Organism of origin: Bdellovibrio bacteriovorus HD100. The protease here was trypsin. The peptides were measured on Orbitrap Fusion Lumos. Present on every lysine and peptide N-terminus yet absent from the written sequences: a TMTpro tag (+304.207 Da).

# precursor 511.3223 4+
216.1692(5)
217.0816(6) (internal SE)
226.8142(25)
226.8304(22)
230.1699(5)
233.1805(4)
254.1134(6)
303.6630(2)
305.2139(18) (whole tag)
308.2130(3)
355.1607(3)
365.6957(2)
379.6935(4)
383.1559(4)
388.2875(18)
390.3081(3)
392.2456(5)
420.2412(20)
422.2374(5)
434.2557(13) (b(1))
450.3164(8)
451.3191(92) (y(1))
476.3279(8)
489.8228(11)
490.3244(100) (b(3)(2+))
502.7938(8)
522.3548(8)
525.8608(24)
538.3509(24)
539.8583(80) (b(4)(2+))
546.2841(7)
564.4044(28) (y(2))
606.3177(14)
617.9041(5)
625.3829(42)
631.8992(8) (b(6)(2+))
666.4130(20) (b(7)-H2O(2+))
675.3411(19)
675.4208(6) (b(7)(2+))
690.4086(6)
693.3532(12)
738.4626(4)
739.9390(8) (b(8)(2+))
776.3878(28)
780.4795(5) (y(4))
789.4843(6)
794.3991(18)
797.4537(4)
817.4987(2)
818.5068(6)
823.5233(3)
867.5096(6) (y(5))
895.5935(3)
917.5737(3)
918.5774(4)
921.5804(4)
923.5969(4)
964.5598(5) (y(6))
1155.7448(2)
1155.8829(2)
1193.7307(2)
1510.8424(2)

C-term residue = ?
Lysine (K)

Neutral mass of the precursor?
The expression (m/z − 1.00728) × 4 evaluates to 2041.260 Da.

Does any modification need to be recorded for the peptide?
No, none to report.

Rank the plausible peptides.
ELKVPSSELK [very high, 99%]

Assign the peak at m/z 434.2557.
The annotation at m/z 434.2557 is b(1), which stands for the first residue (E), charge 1+.

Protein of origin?
Phenylalanine--tRNA ligase beta subunit (pheT, Q6MMJ1), residues 189 to 198.